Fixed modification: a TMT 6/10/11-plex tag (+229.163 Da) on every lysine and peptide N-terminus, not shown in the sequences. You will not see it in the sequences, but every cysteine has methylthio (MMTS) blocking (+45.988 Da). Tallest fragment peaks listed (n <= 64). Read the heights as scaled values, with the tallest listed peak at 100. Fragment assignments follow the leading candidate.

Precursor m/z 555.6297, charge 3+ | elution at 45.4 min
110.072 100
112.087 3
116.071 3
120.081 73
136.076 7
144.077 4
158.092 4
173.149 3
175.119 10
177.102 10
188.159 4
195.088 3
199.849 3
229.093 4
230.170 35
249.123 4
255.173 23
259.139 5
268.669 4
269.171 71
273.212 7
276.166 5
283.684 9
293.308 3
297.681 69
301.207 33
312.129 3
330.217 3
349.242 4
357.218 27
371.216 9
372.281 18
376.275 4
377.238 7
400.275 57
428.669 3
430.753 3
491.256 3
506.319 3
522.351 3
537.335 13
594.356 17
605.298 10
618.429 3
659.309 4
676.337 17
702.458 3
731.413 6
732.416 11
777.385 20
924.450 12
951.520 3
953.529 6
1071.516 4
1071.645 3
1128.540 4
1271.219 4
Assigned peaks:
175.119: y1 +R
276.166: y2 +T
491.256: y4 +NT
605.298: y5 +N
676.337: y6 +A
777.385: y7 +T
924.450: y8 +F
1071.516: y9 +F
1128.540: y10 +G
301.207: b1 +A
400.275: b2 +V
537.335: b3 +H
269.171: b3++
594.356: b4 +G
297.681: b4++
371.216: b5++ +F
158.092: y1-NH3
259.139: y2-NH3
659.309: y6-NH3
273.212: a1
372.281: a2
195.088: internal HG
229.093: internal NN
249.123: internal FT
110.072: imm. H
112.087: imm. R-NH3
120.081: imm. F
230.170: intact tag
Rank 1: AVHGFFTANNTTR
Probability correct: 99%
Formula: C71[13C]4H114N21[15N]O21; Intensity explained: 78%; Bond coverage: 11 of 12; Neutral mass: 1663.867 Da; Order not fixed by the main ion series: N10-T11

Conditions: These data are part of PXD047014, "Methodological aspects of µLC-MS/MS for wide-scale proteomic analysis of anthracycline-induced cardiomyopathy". Organism of origin: Oryctolagus cuniculus. Recorded for this sample: strain: New Zealand White; material: left ventricular myocardium; tmt channels: daunorubicin-treated and saline control, 3 animals each. Proteolytic enzyme: trypsin. The mass spectrometer used was Q Exactive, with HCD as the fragmentation method.